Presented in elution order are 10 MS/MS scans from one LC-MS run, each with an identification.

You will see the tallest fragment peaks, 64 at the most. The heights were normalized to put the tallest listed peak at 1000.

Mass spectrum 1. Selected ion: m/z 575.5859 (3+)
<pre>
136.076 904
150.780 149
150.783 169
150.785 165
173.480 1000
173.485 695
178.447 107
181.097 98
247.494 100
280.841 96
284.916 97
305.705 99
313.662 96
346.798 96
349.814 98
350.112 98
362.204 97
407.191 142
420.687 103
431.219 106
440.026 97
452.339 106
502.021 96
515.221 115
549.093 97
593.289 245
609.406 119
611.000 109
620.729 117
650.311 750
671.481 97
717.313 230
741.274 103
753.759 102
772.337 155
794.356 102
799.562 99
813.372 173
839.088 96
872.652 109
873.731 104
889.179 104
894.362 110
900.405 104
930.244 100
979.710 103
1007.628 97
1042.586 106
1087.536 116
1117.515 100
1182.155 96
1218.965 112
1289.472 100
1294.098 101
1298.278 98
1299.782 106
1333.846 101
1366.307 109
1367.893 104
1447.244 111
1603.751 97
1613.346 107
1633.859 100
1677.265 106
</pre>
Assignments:
| m/z | ion |
|---|---|
| 136.076 | immonium Y |
| 362.204 | y4 |
| 407.191 | y9(2+) |
| 593.289 | y7 |
| 650.311 | y8 |
| 717.313 | y14(2+) |
| 772.337 | y15-18(2+) |
| 813.372 | y9 |
| 894.362 | b7-18 |
| 900.405 | y10 |
Proposed peptide: YQKEM[Oxidation]ESYGGSSGASK
Match confidence: probable

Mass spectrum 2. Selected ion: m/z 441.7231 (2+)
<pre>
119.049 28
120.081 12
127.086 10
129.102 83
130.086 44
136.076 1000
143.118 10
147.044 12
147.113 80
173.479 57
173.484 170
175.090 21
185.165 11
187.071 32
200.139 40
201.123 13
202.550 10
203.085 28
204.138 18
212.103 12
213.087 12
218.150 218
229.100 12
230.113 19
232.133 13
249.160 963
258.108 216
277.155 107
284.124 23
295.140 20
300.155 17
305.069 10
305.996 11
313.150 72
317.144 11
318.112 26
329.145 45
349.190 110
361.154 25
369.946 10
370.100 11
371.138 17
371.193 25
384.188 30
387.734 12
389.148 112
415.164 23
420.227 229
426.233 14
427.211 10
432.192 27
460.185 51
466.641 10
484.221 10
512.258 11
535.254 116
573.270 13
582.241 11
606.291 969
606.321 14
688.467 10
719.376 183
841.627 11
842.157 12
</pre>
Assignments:
| m/z | ion |
|---|---|
| 129.102 | y1-18 |
| 130.086 | y1-17 |
| 136.076 | immonium Y |
| 147.113 | y1 |
| 175.090 | int. AM-28 |
| 187.071 | int. AD |
| 200.139 | y2-18 |
| 201.123 | y2-17 |
| 203.085 | int. AM |
| 218.150 | y2 |
| 249.160 | a2 |
| 258.108 | int. ADA |
| 277.155 | b2 |
| 300.155 | int. IAD |
| 318.112 | int. DAM |
| 349.190 | y3 |
| 371.193 | int. IADA |
| 389.148 | int. ADAM |
| 420.227 | y4 |
| 535.254 | y5 |
| 606.291 | y6 |
| 719.376 | y7 |
Proposed peptide: YIADAMAK
Match confidence: secure

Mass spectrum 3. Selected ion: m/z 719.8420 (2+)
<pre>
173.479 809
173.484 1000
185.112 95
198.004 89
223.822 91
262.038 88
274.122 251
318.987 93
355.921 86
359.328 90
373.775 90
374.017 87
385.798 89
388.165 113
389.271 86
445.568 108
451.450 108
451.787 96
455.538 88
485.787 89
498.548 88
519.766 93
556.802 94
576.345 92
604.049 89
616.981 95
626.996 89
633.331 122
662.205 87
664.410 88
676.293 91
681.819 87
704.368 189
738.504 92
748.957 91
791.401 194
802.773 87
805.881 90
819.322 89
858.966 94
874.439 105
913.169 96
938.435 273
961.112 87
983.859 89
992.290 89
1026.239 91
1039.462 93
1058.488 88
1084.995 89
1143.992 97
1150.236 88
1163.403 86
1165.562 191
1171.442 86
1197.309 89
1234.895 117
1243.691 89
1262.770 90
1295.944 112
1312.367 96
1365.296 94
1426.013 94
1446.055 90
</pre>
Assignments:
| m/z | ion |
|---|---|
| 274.122 | b2 |
| 388.165 | b3 |
| 633.331 | y6 |
| 704.368 | y7 |
| 791.401 | y8 |
| 874.439 | y9-64 |
| 938.435 | y9 |
| 1165.562 | y11 |
Proposed peptide: LC[Carbamidomethyl]NIM[Oxidation]SASSANVR
Match confidence: secure

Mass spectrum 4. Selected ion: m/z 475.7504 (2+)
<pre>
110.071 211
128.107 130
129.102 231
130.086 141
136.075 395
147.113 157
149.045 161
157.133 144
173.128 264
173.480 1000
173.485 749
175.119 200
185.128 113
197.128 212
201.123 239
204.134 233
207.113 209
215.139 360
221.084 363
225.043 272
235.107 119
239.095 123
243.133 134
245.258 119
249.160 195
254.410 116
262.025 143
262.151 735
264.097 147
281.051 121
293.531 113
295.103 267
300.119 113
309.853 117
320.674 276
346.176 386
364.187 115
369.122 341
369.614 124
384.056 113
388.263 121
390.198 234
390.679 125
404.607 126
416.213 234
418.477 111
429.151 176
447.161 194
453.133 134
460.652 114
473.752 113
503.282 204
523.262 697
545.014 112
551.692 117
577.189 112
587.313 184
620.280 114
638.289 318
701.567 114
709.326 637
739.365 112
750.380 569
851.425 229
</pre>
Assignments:
| m/z | ion |
|---|---|
| 136.075 | immonium Y |
| 173.128 | a2 |
| 175.119 | y1 |
| 201.123 | b2 |
| 262.151 | y2 |
| 300.119 | int. PDS |
| 346.176 | b3-18 |
| 364.187 | b3 |
| 587.313 | y5 |
| 750.380 | y6 |
| 851.425 | y7 |
Proposed peptide: VTYIPDSR
Match confidence: probable

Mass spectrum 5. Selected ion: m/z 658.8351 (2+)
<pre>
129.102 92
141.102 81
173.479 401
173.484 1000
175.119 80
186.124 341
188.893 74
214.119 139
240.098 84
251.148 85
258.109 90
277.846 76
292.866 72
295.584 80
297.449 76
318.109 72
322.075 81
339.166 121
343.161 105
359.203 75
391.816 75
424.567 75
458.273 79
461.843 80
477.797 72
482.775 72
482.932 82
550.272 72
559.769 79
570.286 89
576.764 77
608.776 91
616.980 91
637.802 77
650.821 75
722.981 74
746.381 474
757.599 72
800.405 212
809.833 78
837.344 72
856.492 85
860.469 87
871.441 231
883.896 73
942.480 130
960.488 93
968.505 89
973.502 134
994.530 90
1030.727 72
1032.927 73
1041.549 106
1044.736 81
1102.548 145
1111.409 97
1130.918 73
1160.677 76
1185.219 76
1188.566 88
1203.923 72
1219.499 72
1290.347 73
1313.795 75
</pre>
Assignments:
| m/z | ion |
|---|---|
| 175.119 | y1 |
| 186.124 | b2 |
| 359.203 | y3 |
| 458.273 | y4 |
| 570.286 | y5-17 |
| 856.492 | y8 |
| 1188.566 | y11 |
Proposed peptide: KGC[Carbamidomethyl]DGVLEVPSR
Match confidence: probable

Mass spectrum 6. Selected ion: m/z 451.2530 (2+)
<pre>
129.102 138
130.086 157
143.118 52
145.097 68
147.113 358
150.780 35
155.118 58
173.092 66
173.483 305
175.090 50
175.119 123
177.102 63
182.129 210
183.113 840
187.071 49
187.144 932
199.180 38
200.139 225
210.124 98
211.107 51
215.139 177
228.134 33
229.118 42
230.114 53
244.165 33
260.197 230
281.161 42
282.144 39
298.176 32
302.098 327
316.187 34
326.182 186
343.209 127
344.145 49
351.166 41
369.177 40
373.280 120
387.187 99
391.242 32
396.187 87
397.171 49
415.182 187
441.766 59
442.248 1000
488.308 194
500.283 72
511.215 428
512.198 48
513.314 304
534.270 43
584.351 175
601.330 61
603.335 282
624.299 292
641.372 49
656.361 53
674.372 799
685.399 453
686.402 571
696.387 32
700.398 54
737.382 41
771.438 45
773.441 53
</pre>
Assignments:
| m/z | ion |
|---|---|
| 129.102 | y1-18 |
| 130.086 | y1-17 |
| 147.113 | y1 |
| 187.071 | int. AD |
| 200.139 | a2 |
| 210.124 | b2-18 |
| 211.107 | b2-17 |
| 228.134 | b2 |
| 229.118 | int. DL |
| 260.197 | y2 |
| 281.161 | b3-18 |
| 282.144 | b3-17 |
| 302.098 | int. ADD |
| 344.145 | int. DDL |
| 373.280 | y3 |
| 396.187 | b4-18 |
| 397.171 | b4-17 |
| 415.182 | int. ADDL |
| 442.248 | p-18(2+) |
| 488.308 | y4 |
| 511.215 | b5-18 |
| 512.198 | b5-17 |
| 603.335 | y5 |
| 624.299 | b6-18 |
| 656.361 | y6-18 |
| 674.372 | y6 |
| 737.382 | b7-18 |
| 773.441 | y7 |
Proposed peptide: QVADDLIK
Match confidence: secure
Probably co-isolated: TLTAGLPAR (2+, m/z 450.27): y1 175.119, b2 215.139, b3 316.187, y3 343.209, y5 513.314, y6 584.351, y7 685.399

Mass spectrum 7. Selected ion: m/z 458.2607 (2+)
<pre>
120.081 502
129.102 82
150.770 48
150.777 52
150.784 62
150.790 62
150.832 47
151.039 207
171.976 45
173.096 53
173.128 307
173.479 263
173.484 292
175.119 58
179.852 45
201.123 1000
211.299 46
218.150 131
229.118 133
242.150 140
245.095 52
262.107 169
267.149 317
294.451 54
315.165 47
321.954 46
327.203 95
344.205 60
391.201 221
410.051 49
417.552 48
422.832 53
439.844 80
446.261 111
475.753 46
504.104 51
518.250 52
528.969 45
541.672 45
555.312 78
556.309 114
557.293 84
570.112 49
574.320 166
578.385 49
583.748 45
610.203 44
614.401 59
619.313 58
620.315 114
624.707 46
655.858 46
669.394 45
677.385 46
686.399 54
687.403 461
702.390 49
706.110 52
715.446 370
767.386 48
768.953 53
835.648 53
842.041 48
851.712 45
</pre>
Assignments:
| m/z | ion |
|---|---|
| 129.102 | y1-18 |
| 201.123 | a2 |
| 218.150 | y2 |
| 229.118 | b2 |
| 315.165 | y3-18 |
| 344.205 | y6(2+) |
| 446.261 | y4 |
| 556.309 | y5-18 |
| 557.293 | y5-17 |
| 574.320 | y5 |
| 669.394 | y6-18 |
| 687.403 | y6 |
Proposed peptide: DILQLDAK
Match confidence: probable

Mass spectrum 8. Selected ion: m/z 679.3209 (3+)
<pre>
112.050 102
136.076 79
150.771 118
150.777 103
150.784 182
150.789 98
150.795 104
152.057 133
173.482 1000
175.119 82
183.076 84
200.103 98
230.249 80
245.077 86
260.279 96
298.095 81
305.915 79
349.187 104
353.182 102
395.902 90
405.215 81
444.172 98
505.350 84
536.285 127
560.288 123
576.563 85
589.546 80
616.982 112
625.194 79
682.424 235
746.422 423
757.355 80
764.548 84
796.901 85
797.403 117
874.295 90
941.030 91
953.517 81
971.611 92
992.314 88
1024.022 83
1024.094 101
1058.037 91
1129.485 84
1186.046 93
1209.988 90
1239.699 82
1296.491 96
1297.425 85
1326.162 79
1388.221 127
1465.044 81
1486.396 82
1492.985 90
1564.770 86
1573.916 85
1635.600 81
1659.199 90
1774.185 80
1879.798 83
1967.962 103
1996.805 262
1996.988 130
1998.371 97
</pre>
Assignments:
| m/z | ion |
|---|---|
| 175.119 | y1 |
| 183.076 | b2-17 |
| 200.103 | b2 |
| 444.172 | b4 |
| 536.285 | y4 |
| 682.424 | y6-64 |
| 746.422 | y6 |
| 796.901 | y13(2+) |
| 797.403 | y13(2+) isotope |
Proposed peptide: AQDEPFETPM[Oxidation]QPITM[Oxidation]LR
Match confidence: probable

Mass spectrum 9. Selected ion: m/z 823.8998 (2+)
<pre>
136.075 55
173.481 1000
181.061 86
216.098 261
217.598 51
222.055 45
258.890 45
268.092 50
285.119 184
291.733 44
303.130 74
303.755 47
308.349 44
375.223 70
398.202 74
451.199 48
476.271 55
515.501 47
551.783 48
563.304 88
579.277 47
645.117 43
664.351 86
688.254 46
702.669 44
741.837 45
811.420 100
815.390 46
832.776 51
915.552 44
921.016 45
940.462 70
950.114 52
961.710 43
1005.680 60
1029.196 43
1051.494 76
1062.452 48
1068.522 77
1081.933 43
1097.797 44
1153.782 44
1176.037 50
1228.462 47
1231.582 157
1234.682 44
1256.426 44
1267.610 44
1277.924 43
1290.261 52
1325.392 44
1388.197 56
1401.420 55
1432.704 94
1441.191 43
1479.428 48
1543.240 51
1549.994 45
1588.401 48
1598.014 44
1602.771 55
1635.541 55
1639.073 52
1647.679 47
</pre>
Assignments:
| m/z | ion |
|---|---|
| 136.075 | immonium Y |
| 216.098 | b2 |
| 285.119 | b3-18 |
| 303.130 | b3 |
| 375.223 | y3 |
| 398.202 | b4-18 |
| 476.271 | y4 |
| 563.304 | y5 |
| 579.277 | b5 |
| 664.351 | y6 |
| 811.420 | y7 |
| 815.390 | p-17(2+) |
| 940.462 | y8 |
| 1051.494 | y9-17 |
| 1068.522 | y9 |
| 1231.582 | y10 |
Proposed peptide: SQSLYQEFTSTLDK
Match confidence: secure

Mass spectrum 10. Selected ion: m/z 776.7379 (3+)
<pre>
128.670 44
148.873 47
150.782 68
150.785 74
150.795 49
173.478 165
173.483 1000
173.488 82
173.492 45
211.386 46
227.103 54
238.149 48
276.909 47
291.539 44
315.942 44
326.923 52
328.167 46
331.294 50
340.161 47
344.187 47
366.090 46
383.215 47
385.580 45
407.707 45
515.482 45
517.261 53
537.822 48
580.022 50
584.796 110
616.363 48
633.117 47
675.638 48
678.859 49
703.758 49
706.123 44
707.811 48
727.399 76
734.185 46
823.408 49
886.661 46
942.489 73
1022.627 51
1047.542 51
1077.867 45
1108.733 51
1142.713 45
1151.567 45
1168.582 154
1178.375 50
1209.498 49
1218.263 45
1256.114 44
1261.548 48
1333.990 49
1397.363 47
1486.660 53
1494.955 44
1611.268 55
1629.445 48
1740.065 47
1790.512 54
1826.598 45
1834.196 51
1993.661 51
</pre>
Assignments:
| m/z | ion |
|---|---|
| 517.261 | y5 |
| 584.796 | y11(2+) |
| 727.399 | y7 |
| 942.489 | y9 |
| 1047.542 | b9 |
| 1151.567 | y11-17 |
| 1168.582 | y11 |
Proposed peptide: EDFKDVISLLPENTPLPASDK
Match confidence: probable

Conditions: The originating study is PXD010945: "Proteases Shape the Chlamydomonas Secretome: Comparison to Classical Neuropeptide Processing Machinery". The sample originates from Chlamydomonas reinhardtii. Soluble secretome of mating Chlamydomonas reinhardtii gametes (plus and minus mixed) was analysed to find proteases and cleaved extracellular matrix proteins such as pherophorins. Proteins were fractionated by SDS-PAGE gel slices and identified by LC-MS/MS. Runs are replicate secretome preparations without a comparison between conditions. enzyme=trypsin. The measurements used Orbitrap Fusion as the mass spectrometer and HCD for fragmentation.